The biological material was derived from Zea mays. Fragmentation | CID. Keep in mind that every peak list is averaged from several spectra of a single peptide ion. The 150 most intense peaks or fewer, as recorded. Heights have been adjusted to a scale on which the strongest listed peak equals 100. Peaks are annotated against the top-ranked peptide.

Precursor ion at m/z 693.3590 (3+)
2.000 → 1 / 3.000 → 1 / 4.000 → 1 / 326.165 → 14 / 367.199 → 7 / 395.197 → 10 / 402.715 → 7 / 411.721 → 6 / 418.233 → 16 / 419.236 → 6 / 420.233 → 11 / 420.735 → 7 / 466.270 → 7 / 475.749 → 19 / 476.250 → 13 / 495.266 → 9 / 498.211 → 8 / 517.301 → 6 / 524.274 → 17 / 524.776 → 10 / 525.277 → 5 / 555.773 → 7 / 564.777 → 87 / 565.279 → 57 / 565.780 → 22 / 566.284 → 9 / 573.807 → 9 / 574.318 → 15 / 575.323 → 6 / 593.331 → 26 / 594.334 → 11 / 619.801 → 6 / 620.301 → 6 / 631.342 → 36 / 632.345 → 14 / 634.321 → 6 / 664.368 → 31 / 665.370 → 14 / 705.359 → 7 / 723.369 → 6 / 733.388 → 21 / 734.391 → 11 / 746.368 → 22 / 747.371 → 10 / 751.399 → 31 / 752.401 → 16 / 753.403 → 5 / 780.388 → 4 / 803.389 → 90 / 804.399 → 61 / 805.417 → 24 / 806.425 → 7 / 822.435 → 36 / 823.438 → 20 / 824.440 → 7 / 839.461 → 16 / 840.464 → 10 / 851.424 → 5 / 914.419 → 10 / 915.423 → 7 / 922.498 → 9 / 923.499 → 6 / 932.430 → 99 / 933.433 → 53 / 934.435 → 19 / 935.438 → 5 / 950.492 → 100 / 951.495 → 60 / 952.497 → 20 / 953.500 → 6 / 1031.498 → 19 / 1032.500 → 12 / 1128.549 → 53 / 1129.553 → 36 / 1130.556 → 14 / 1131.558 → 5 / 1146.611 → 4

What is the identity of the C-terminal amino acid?
Residue: arginine (R).

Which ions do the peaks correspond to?
418.233 y4
517.301 y5 +V
574.318 y6 +G
631.342 y7 +G
746.368 y8 +D
803.389 y9 +G
932.430 y10 +E
1031.498 y11 +V
1128.549 y12 +P
564.777 y12^2
395.197 b4
593.331 b6 +VV
664.368 b7 +A
751.399 b8 +S
822.435 b9 +A
411.721 b9^2
950.492 b10 +Q
475.749 b10^2
524.274 b11^2 +P
1146.611 b12 +V
573.807 b12^2
914.419 y10-H2O
555.773 y12-H2O^2
619.801 y13-H2O^2
733.388 b8-H2O
367.199 b8-H2O^2
402.715 b9-H2O^2
922.498 a10
326.165 int PVE
498.211 int PVEGD
419.236 y4 iso1
476.250 b10^2 iso1
524.776 b11^2 iso1
525.277 b11^2 iso2
565.279 y12^2 iso1
565.780 y12^2 iso2
566.284 y12^2 iso3
575.323 y6 iso1
594.334 b6 iso1
620.301 y13-H2O^2 iso1
632.345 y7 iso1
665.370 b7 iso1
734.391 b8-H2O iso1
747.371 y8 iso1
752.401 b8 iso1
753.403 b8 iso2
804.399 y9 iso1
823.438 b9 iso1
824.440 b9 iso2
915.423 y10-H2O iso1
923.499 a10 iso1
933.433 y10 iso1
934.435 y10 iso2
935.438 y10 iso3
951.495 b10 iso1
952.497 b10 iso2
953.500 b10 iso3
1032.500 y11 iso1
1129.553 y12 iso1
1130.556 y12 iso2
1131.558 y12 iso3

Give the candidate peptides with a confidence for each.
VASHVVASAQPVEGDGGVGSVR 99%